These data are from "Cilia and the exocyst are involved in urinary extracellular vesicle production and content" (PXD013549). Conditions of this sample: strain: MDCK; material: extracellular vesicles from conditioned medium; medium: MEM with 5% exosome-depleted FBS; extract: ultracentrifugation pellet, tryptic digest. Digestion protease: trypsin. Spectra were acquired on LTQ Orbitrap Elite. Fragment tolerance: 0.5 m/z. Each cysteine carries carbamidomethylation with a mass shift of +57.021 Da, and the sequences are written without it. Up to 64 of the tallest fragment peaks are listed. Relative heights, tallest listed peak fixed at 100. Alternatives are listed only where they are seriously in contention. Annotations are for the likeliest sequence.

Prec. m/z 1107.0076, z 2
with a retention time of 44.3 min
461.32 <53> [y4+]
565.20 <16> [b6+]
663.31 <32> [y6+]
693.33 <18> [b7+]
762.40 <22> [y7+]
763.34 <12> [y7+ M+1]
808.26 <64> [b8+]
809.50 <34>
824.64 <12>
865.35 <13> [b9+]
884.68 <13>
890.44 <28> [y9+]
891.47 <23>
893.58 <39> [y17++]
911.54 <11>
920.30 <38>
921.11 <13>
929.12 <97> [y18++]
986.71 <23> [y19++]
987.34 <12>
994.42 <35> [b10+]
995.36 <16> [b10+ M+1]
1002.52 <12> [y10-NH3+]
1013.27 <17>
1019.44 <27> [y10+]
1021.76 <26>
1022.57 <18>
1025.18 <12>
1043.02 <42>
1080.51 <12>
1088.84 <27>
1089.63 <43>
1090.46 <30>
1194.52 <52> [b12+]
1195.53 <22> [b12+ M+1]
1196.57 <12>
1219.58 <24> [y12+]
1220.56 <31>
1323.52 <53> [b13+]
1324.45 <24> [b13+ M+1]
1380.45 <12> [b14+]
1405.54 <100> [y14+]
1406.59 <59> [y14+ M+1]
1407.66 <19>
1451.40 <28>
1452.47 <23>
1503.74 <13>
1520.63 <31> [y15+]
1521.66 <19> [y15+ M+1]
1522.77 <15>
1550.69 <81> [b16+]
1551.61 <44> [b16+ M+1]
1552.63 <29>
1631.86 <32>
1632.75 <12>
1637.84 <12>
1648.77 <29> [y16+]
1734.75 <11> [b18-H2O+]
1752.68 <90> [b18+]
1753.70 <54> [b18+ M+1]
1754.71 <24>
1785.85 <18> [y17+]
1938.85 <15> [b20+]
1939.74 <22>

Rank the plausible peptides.
GIADAHQDGEAEEGAVSDGEKK, probability 99%

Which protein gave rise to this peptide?
A kinase-anchoring proteins AKAP-5 and AKAP-12 calmodulin (CaM)-binding domain-containing protein (A0A8C0MW20), residues 553 to 574; number of other genes with the same peptide: 4.

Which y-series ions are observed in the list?
y4, y6, y7, y9, y10, y12, y14, y15, y16, y17, y18 and y19.

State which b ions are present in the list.
b6, b7, b8, b9, b10, b12, b13, b14, b16, b18 and b20.

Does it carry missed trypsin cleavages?
1 found, after K21.